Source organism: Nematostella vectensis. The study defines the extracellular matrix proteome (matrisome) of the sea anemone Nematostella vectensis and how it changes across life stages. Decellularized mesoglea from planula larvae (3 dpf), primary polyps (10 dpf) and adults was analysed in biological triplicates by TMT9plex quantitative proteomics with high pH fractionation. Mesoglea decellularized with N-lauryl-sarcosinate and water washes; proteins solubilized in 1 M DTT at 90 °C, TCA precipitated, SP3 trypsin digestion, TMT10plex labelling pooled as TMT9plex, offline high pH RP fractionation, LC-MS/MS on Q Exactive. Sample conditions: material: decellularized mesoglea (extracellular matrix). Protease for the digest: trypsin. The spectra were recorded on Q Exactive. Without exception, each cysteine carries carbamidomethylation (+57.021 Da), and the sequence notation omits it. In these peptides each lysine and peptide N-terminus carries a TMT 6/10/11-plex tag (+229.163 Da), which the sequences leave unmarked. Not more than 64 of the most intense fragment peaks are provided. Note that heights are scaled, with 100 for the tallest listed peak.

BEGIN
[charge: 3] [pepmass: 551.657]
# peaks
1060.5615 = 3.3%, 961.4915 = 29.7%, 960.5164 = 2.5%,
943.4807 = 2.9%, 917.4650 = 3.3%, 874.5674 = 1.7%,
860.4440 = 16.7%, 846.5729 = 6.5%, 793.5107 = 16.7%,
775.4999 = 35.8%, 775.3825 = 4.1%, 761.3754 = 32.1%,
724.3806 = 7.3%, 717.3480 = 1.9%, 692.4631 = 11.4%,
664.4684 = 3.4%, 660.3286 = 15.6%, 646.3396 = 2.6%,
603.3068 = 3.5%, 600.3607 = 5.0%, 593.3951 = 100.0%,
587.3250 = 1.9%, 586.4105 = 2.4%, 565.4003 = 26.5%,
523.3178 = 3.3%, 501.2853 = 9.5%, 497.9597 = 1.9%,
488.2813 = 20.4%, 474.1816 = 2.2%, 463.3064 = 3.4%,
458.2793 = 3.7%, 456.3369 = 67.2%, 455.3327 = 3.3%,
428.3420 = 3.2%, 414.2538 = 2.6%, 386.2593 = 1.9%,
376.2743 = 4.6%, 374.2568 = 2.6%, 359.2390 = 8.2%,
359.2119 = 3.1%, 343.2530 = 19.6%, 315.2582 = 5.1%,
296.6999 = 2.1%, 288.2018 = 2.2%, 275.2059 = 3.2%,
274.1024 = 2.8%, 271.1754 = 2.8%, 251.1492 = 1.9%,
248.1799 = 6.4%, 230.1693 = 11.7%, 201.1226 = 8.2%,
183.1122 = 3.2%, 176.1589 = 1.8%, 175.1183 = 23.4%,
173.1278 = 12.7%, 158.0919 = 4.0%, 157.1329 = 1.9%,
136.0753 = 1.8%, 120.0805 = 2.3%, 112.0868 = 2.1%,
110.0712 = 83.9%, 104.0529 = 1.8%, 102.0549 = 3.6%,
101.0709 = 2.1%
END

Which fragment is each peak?
mz,ion
175.1183,y1
288.2018,y2
359.2390,y3
488.2813,y4
603.3068,y5
660.3286,y6
761.3754,y7
860.4440,y8
961.4915,y9
1060.5615,y10
343.2530,b1
456.3369,b2
593.3951,b3
692.4631,b4
793.5107,b5
158.0919,y1-NH3
271.1754,y2-NH3
943.4807,y9-H2O
775.4999,b5-H2O
874.5674,b6-H2O
315.2582,a1
428.3420,a2
565.4003,a3
664.4684,a4
173.1278,internal VT-CO
183.1122,internal VT-H2O
201.1226,internal VT
251.1492,internal LH
274.1024,internal TGD
102.0549,imm(E)
110.0712,imm(H)
112.0868,imm(R-NH3)
230.1693,tag ion

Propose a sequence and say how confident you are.
ILHVTVTGDEALR
Assignment confidence: near certain
Other possibilities: none close

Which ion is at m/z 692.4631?
That peak, m/z 692.4631, is b4: the first 4 residues (ILHV), charge 1+.

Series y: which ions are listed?
y1, y2, y3, y4, y5, y6, y7, y8, y9 and y10.

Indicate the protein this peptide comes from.
Amine oxidase domain-containing protein (NEMVEDRAFT_v1g201904, A7RTH2), residues 321 to 333.